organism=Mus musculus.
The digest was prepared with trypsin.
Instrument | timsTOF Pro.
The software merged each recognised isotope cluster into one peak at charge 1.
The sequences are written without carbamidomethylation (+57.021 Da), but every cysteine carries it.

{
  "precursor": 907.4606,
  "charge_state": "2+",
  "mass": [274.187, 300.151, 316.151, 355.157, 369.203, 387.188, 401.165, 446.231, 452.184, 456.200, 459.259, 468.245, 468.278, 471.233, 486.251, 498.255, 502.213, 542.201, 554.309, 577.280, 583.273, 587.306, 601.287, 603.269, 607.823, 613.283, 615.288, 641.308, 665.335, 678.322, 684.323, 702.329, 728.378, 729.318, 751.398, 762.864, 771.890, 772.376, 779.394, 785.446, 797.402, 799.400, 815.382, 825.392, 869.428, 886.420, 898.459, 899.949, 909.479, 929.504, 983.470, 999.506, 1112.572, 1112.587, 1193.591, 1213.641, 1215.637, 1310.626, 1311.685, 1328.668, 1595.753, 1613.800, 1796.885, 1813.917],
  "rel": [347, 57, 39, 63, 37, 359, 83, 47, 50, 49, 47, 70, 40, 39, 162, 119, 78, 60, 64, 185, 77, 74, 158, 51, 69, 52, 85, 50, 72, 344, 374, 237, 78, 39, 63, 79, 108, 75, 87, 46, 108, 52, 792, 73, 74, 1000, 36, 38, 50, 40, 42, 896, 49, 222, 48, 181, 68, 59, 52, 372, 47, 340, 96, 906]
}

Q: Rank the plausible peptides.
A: SLADVDTILAHTMGDVR (almost certain)

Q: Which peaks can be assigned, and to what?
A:
274.187: y2
446.231: y4
577.280: y5
678.322: y6
815.382: y7
886.420: y8
999.506: y9
1112.587: y10
1213.641: y11
1328.668: y12
771.890: y14++
1613.800: y15
387.188: b4
486.251: b5
601.287: b6
702.329: b7
1310.626: y12-H2O
762.864: y14-H2O++
468.245: b5-H2O
583.273: b6-H2O
684.323: b7-H2O
797.402: b8-H2O
898.459: parent-H2O++
1813.917: parent
316.151: int. VDT
401.165: int. ADVD

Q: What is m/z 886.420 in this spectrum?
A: The identity of the m/z 886.420 peak is y8: the last 8 residues (AHTMGDVR), charge 1+.